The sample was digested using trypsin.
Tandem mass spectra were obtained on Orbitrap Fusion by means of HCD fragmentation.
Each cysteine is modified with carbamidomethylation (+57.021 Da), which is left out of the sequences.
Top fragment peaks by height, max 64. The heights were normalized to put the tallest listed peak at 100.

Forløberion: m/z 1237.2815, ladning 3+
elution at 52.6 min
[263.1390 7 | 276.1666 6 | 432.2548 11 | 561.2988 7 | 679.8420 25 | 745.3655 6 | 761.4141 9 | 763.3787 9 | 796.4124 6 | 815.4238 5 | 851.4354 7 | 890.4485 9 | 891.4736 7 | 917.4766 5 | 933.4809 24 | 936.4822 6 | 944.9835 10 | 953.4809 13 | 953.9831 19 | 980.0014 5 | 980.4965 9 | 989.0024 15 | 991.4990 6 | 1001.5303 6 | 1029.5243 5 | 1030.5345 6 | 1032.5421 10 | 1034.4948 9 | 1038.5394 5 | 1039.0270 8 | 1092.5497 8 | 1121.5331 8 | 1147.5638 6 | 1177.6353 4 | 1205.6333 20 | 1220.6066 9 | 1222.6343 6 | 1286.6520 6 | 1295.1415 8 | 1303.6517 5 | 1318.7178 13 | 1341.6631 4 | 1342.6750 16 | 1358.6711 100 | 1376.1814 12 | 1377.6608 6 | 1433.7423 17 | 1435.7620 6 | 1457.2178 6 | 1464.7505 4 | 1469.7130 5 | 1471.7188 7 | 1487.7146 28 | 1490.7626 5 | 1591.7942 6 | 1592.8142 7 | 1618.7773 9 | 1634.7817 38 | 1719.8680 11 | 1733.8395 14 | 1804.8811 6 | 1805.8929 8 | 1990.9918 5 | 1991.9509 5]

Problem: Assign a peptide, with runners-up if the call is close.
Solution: RLFNMVETTILDGTQWAVFEPNDVGLW[Oxidation]EGVTR 0.90

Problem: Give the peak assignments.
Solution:
y(2) 276.17
y(4) 432.25
y(5) 561.30
y(6) 763.38
y(8) 933.48
y(9) 1032.54
y(10) 1147.56
y(12) 1358.67
y(12)^2 679.84
y(13) 1487.71
y(14) 1634.78
y(15) 1733.84
y(16) 1804.88
y(17) 1990.99
b(6) 761.41
b(7) 890.45
b(8) 991.50
b(9) 1092.55
b(10) 1205.63
b(11) 1318.72
b(12) 1433.74
b(13) 1490.76
b(14) 1591.79
b(14)^2 796.41
b(15) 1719.87
b(16)^2 953.48
b(17)^2 989.00
b(18)^2 1038.54
y(6)-H2O 745.37
y(12)-NH3 1341.66
y(13)-H2O 1469.71
b(15)-H2O^2 851.44
b(17)-H2O^2 980.00
b(17)-NH3^2 980.50
b(18)-H2O^2 1029.52
a(10) 1177.64
b(16)^2 isotope 953.98
y(16) isotope 1805.89